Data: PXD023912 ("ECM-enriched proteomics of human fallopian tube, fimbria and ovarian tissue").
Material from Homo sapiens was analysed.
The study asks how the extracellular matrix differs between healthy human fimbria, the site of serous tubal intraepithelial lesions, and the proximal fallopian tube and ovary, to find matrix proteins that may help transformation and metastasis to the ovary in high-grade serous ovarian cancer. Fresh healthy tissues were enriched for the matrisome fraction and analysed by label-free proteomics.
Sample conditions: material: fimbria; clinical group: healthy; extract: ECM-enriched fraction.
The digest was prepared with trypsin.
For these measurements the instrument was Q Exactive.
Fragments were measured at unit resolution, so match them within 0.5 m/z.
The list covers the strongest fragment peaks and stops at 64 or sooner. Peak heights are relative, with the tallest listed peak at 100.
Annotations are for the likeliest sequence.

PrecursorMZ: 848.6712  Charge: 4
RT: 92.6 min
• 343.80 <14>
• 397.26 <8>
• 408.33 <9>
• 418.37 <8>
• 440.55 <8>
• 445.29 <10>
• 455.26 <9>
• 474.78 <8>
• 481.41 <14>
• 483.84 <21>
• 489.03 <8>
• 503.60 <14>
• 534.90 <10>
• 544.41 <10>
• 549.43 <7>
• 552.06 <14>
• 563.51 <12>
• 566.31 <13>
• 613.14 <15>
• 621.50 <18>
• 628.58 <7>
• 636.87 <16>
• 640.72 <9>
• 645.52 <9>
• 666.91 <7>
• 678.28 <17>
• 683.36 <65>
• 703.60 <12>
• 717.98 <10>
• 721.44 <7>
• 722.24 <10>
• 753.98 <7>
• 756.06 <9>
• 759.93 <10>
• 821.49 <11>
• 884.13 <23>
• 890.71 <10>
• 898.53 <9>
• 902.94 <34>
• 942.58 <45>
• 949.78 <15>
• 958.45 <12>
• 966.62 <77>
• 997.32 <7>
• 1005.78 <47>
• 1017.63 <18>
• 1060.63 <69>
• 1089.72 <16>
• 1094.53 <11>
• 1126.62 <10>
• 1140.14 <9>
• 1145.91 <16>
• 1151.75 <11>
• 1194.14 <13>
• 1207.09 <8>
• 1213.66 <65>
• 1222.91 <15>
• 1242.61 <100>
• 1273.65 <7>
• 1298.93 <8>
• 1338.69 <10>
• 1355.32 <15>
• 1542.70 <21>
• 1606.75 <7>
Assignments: b4-H2O = 408.33, b9(2+) = 418.37, a5 = 455.26, b10(2+) = 474.78, y10(2+) = 483.84, b11(2+) = 503.60, b12(2+) = 552.06, b14(2+) = 636.87, y7 = 683.36, b8-NH3 = 721.44, b18(2+) = 821.49, y10 = 966.62, b11 = 1005.78, y23(2+) = 1060.63, y12 = 1094.53, y25(2+) = 1145.91, y13 = 1151.75, y26(2+) = 1194.14, b27(2+) = 1213.66, y27(2+) = 1222.91, b29(2+) = 1298.93, b30(2+) = 1355.32
Candidate: DGPRGPTGPIGPP[+15.9949]GP[+15.9949]AGQP[+15.9949]GDKGEGGAP[+15.9949]GLP[+15.9949]GIAGPR
Chance of being right: 35%